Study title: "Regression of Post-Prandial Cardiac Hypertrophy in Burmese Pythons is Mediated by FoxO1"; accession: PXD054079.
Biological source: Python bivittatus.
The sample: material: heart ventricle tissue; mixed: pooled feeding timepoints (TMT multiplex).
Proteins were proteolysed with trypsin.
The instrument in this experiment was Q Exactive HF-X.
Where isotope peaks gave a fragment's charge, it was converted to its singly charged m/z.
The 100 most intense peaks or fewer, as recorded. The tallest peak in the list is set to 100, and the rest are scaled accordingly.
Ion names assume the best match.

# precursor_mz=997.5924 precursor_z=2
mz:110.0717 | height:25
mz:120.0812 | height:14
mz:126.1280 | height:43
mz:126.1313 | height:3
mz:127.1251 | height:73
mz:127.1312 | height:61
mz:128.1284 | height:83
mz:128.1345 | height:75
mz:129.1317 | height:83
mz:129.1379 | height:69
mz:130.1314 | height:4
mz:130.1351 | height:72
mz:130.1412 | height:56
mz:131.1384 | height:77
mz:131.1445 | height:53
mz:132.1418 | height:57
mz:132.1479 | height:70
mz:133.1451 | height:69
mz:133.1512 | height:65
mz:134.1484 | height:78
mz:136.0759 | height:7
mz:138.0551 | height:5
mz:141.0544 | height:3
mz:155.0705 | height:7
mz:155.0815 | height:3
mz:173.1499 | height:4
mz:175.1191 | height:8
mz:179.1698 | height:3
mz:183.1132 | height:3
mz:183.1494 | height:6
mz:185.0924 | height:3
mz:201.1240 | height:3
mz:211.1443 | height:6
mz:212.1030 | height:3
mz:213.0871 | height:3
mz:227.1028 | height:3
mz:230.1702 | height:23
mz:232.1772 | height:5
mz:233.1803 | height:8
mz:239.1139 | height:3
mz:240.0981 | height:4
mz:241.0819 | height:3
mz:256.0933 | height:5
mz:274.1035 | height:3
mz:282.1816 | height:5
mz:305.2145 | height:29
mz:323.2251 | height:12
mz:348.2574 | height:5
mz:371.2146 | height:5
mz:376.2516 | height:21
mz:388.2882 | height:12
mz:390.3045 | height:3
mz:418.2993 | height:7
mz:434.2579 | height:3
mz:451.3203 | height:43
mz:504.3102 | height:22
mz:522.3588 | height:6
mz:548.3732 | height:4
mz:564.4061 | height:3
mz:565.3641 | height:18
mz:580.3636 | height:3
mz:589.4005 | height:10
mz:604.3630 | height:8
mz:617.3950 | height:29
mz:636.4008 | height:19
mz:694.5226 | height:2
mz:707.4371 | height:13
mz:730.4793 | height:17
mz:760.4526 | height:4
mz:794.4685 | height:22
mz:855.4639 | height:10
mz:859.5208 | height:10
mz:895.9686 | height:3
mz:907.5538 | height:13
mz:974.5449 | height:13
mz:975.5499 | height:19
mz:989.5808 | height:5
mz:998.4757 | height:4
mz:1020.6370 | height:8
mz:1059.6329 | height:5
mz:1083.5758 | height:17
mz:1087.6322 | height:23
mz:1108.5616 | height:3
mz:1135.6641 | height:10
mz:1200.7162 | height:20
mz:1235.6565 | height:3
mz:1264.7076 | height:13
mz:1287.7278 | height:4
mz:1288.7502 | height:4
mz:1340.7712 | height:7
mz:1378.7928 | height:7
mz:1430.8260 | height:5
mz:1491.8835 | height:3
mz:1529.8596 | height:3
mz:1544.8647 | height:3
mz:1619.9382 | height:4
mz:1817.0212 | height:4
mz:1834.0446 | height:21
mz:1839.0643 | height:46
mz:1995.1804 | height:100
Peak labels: 451.3203 y1, 565.3641 y2, 636.4008 y3, 707.4371 y4, 794.4685 y5, 907.5538 y6, 1020.6370 y7, 1135.6641 y8, 1264.7076 y9, 376.2516 b1, 504.3102 b2, 617.3950 b3, 730.4793 b4, 859.5208 b5, 974.5449 b6, 1087.6322 b7, 1200.7162 b8, 1340.7712 b10-H2O, 348.2574 a1, 589.4005 a3, 1059.6329 a7, 305.2145 intact tag, 126.1280 reporter ion, 126.1313 reporter ion, 127.1251 reporter ion, 127.1312 reporter ion, 128.1284 reporter ion, 128.1345 reporter ion, 129.1317 reporter ion, 129.1379 reporter ion, 130.1314 reporter ion, 130.1351 reporter ion, 130.1412 reporter ion, 131.1384 reporter ion, 131.1445 reporter ion, 132.1418 reporter ion, 132.1479 reporter ion, 133.1451 reporter ion, 133.1512 reporter ion, 134.1484 reporter ion
Best match: (+304.21)-AQIIEDILSAANK(+304.21)
Conf.: very strong
Chemical formula: C76[13C]14H154N18[15N]4O27; Monoisotopic mass: 1993.1705 Da; Intensity explained: 74%; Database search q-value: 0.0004; Organism: Python bivittatus; Residues whose order the peaks leave open: none